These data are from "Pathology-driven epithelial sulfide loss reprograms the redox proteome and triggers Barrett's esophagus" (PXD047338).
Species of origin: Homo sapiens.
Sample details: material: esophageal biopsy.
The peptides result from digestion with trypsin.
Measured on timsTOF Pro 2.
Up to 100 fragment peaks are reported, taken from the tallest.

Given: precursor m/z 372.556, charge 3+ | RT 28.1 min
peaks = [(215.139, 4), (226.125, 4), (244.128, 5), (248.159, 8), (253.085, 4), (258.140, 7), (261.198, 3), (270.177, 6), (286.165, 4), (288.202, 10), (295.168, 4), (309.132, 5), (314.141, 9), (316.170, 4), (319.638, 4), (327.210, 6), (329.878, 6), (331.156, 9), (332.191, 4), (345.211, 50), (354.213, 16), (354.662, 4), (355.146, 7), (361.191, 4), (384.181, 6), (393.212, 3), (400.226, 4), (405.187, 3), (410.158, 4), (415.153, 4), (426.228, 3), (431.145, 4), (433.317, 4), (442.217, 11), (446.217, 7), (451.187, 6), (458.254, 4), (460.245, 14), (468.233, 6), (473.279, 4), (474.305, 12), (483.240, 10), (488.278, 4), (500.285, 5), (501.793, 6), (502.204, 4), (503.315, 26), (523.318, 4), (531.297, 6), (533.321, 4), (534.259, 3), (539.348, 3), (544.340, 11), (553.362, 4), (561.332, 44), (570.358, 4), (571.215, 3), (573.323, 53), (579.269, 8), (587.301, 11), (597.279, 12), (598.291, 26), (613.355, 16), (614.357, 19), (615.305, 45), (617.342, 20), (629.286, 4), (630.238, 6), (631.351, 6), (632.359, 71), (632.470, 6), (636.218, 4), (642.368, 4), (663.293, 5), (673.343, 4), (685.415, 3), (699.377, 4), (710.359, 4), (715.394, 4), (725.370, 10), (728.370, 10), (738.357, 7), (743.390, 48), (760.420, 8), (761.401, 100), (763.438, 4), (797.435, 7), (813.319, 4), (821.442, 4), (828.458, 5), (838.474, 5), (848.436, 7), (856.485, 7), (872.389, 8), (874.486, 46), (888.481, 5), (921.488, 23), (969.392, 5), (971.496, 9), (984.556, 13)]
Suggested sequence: LKIEEDKLK
Estimated confidence: 99%
Next best: none close
Calculated mass: 1114.6598 Da
Matched intensity: 34%
Cleavages seen: 7 of 8
Protein's organism: Homo sapiens
Neutral mass: 1114.646 Da
Order taken from the database: L8-K9
Ion assignments: 501.793 y8^2 | 503.315 y4 | 613.355 b5 | 614.357 y5-H2O | 632.359 y5 | 710.359 b6-H2O | 728.370 b6 | 743.390 y6-H2O | 761.401 y6 | 838.474 b7-H2O | 856.485 b7 | 874.486 y7 | 984.556 y8-H2O